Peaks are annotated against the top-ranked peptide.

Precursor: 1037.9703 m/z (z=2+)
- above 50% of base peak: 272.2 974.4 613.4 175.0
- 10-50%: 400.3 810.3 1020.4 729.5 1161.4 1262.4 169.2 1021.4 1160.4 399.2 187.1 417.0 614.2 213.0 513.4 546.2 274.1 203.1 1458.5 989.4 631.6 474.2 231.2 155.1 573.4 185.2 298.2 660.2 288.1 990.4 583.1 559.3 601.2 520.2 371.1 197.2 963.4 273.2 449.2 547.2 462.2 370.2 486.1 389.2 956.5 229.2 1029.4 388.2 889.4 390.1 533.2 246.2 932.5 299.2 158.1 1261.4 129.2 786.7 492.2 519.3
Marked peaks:
y1 +R 175.0
y2 +P 272.2
y3 +K 400.3
y5 +NV 613.4
y8 +TC[Carbamidomethyl]D 989.4
y10 +GN 1160.4
y11 +T 1261.4
y13(2+) +PV 729.5
b3 +[Acetyl]-GMG 288.1
b4 +E 417.0
y1-17 158.1
b2-18 213.0
b5-18 486.1
b6-17 601.2
a2 203.1
a4 389.2
y5 isotope 614.2
Possible identities:
1. [Acetyl]-GMGESNPVTGNTC[Carbamidomethyl]DNVKPR (prob. 80%)
Neutral mass: 2073.926 Da

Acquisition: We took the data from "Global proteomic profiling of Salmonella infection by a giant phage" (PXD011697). Material from Salmonella phage SPN3US was analysed. Proteolysis was carried out with trypsin. Acquisition instrument: Orbitrap Fusion Lumos. Fragments were measured at unit resolution, so match them within 0.5 m/z.